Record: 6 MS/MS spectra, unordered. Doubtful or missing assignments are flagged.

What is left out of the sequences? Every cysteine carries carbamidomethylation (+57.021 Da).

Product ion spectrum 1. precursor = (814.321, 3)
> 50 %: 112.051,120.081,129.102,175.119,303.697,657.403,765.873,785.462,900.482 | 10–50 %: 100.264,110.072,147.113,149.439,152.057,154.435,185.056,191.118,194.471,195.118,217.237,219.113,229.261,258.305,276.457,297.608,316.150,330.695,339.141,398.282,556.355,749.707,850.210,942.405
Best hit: unknown

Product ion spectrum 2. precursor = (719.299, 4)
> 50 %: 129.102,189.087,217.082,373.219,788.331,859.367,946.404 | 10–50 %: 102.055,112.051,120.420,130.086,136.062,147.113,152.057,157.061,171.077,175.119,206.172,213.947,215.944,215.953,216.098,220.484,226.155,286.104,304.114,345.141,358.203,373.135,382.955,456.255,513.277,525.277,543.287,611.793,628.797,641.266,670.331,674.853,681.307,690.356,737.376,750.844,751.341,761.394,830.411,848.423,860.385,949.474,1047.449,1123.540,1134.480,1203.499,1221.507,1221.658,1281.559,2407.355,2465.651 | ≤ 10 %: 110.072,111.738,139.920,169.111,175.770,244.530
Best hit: none found

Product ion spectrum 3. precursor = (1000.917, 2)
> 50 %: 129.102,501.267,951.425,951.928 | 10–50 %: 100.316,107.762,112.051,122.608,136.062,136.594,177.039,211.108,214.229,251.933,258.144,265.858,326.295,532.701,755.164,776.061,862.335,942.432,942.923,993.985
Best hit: no peptide assigned

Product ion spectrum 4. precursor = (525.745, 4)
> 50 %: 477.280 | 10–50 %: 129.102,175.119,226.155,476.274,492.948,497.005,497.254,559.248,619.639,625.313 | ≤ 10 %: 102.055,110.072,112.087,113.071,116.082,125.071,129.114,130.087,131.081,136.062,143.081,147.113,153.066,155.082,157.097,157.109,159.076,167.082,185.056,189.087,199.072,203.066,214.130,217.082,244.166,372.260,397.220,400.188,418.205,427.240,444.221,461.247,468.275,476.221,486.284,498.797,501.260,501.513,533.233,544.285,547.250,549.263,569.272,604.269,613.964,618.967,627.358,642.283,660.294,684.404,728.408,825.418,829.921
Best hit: no reliable match

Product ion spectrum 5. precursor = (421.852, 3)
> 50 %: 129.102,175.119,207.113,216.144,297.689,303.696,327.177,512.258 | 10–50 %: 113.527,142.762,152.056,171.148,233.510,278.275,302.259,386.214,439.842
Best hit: no reliable match

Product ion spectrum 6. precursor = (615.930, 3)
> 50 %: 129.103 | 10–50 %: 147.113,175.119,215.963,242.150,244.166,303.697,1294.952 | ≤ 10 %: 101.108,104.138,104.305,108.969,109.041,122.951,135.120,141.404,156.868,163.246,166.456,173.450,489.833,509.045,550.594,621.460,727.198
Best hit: no confident match

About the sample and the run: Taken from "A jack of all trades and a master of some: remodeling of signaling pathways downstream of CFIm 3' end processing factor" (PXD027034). Organism(s): Homo sapiens. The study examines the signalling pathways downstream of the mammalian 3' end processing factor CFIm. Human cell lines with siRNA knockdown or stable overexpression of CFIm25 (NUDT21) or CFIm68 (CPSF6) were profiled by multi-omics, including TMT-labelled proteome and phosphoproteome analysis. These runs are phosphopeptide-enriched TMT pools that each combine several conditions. The data come from Q Exactive HF.